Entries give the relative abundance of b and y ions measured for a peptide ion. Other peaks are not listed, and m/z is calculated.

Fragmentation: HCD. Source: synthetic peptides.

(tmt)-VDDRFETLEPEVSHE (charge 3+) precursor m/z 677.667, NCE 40
	148.060; 4 = y1
	285.119; 91 = y2
	329.239; 11 = b1
	358.200; 10 = b4++
	372.151; 32 = y3
	431.735; 3 = b5++
	444.266; 41 = b2
	471.220; 7 = y4
	496.256; 16 = b6++
	546.780; 20 = b7++
	559.292; 20 = b3
	600.262; 1 = y5
	603.322; 26 = b8++
	667.843; 100 = b9++
	697.315; 8 = y6
	715.394; 2 = b4
	716.370; 26 = b10++
	780.891; 79 = b11++
	830.425; 10 = b12++
	873.941; 5 = b13++
	991.505; 2 = b6
	1092.552; 1 = b7
	1205.636; 2 = b8
	1334.679; 6 = b9
	1560.774; 1 = b11

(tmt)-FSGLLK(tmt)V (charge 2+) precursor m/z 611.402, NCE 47
	377.239; 64 = b1
	464.271; 39 = b2
	475.344; 53 = y2
	521.292; 100 = b3
	552.863; 3 = b6++
	588.428; 27 = y3
	634.376; 88 = b4
	701.512; 6 = y4
	747.460; 28 = b5
	758.534; 10 = y5
	845.566; 14 = y6

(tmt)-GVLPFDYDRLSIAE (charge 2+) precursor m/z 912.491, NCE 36
	148.060; 4 = y1
	219.098; 10 = y2
	287.192; 28 = b1
	386.260; 100 = b2
	499.344; 91 = b3
	596.397; 3 = b4
	646.845; 16 = b9++
	688.399; 49 = y6
	703.388; 3 = b10++
	743.465; 10 = b5
	746.904; 11 = b11++
	803.446; 13 = b12++
	838.964; 11 = b13++
	858.492; 47 = b6
	966.489; 54 = y8
	1021.556; 4 = b7
	1081.516; 6 = y9
	1136.583; 12 = b8
	1228.584; 3 = y10
	1325.637; 37 = y11
	1438.721; 8 = y12
	1537.790; 3 = y13